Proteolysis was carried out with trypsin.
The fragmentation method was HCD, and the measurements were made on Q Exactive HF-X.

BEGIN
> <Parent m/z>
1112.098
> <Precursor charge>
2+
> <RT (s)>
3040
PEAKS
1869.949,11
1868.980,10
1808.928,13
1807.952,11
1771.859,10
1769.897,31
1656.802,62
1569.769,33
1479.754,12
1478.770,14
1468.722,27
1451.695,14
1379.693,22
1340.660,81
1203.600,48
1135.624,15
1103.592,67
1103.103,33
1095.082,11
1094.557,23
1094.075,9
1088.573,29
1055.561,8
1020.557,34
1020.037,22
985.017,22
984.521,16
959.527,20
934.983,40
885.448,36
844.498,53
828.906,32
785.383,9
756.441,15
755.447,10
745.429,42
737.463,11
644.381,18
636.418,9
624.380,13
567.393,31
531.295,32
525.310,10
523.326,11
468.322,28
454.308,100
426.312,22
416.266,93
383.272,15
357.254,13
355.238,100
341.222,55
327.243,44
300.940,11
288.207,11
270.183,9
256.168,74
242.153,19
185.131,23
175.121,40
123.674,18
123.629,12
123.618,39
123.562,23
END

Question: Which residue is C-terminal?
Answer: The residue is arginine (R).

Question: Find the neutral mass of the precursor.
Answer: 2222.181 Da; that is (m/z − 1.00728) times 2.

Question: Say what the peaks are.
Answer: b5 (454.308), b4 (355.238), y3 (416.266), y11 (1340.660), b3 (256.168), p-NH3++ (1103.592), y14 (1656.802), internal AAVV (341.222), y7 (844.498), y10 (1203.600), a4 (327.243), y6 (745.429), y16++ (934.983), y1 (175.121), y15++ (885.448), y13 (1569.769), p-H2O++ (1103.103), y14++ (828.906), y4 (531.295), b6 (567.393), y15 (1769.897), y9 (1088.573), y12 (1468.722), b2 (185.131), a5 (426.312), b13 (1379.693), y18++ (1020.037), y17++ iso1 (985.017), y8 (959.527), internal QL (242.153), y5 (644.381), y17++ (984.521), b11 (1135.624), internal AVVL (383.272), y12-NH3 (1451.695), b14 (1478.770), b8-H2O (737.463), y2 (288.207), b7-H2O (636.418), internal AVV (270.183), y13++ (785.383), y19++ (1055.561)

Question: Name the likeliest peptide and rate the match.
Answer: IAAVVLSTQHDEDVTLDQLR
Probability: 0.99
Lower-ranked matches: nothing close

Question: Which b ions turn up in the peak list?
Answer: b2, b3, b4, b5, b6, b11, b13 and b14.